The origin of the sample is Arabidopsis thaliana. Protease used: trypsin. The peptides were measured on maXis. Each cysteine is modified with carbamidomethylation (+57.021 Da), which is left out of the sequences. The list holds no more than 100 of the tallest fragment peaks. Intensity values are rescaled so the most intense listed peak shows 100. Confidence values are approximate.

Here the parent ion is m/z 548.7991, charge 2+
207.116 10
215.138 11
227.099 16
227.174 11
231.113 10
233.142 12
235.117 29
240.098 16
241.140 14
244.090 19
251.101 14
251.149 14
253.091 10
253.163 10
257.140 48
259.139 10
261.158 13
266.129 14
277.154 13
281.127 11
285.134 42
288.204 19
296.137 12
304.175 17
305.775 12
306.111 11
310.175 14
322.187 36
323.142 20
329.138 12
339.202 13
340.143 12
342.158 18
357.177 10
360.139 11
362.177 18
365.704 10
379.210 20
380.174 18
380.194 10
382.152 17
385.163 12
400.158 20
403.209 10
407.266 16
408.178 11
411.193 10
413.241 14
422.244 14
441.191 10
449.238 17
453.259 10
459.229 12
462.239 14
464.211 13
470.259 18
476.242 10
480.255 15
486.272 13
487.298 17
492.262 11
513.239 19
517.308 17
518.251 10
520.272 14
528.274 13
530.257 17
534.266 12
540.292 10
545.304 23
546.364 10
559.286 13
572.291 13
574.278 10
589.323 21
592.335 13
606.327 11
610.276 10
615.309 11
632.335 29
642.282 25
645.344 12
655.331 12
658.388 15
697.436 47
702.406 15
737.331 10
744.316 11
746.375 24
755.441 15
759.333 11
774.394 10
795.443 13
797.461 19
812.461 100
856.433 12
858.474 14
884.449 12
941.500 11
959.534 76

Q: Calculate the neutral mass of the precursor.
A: Neutral mass: 1095.584 Da; formula: (m/z − 1.00728) × 2.

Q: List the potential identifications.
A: HFGPIQELR - 0.99

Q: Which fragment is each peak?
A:
mz,ion
257.14,a2+
285.13,b2+
288.20,y2+
339.20,internal PIQ
342.16,b3+
528.27,y4-NH3+
540.29,parent-NH3++
545.30,y4+
658.39,y5+
755.44,y6+
795.44,y7-NH3+
812.46,y7+
959.53,y8+

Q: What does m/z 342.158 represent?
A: At m/z 342.158 the ion is b3+, which denotes the first 3 residues (HFG), charge 1+.

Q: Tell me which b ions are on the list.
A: b2 and b3.